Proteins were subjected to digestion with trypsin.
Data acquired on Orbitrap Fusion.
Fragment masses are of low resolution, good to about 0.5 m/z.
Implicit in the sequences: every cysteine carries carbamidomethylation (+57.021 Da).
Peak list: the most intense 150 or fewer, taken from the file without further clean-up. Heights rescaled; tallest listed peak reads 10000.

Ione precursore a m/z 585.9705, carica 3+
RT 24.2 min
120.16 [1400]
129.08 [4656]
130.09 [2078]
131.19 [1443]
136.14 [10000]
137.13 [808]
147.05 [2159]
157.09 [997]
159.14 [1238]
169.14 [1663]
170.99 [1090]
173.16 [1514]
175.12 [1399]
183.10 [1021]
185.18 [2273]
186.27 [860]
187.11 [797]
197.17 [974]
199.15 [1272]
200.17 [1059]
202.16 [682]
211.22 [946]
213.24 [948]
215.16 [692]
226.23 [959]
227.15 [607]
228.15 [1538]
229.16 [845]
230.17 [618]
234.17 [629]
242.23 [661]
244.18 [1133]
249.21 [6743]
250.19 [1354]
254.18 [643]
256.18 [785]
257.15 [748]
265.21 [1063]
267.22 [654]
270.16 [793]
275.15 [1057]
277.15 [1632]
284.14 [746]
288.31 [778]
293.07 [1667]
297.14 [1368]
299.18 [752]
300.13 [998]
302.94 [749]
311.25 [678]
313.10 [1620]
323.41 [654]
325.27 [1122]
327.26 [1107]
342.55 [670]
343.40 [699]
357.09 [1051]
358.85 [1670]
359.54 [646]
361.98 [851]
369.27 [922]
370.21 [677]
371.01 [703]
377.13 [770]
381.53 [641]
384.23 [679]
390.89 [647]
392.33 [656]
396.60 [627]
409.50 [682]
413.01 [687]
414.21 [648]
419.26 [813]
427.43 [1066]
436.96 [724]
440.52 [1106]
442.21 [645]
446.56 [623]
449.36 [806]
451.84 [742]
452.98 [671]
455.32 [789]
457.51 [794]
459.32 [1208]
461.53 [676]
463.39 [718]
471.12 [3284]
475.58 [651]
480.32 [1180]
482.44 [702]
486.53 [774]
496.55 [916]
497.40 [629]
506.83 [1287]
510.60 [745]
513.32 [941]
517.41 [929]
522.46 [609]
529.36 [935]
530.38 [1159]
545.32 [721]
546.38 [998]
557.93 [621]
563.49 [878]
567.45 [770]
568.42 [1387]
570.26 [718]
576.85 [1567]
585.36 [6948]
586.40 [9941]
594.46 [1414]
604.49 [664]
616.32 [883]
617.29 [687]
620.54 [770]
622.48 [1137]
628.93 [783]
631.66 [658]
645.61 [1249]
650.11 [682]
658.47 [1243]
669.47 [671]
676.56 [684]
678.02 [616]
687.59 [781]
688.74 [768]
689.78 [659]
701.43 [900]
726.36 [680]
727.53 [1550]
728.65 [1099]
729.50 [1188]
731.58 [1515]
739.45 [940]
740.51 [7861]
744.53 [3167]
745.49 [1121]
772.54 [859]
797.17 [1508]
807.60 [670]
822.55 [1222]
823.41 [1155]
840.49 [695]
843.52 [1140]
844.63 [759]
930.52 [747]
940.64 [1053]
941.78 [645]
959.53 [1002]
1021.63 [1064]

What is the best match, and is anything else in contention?
#1 YIYEVEHSIYPSKK - 0.99

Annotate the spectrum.
129.08 is y_1-H2O | 136.14 is Imm-Y | 147.05 is y_1 | 249.21 is a_2 | 275.15 is y_2 | 277.15 is b_2 | 459.32 is y_4 | 480.32 is y_8++ | 594.46 is y_10++ | 622.48 is y_5 | 740.51 is y_12++ | 797.17 is y_13++ or b_6 | 822.55 is y_7 | 959.53 is y_8

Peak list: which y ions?
y1, y2, y4, y5, y7, y8, y10 and y12.

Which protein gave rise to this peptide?
3-methyl-2-oxobutanoate hydroxymethyltransferase (panB, P57293), residues 247 to 260.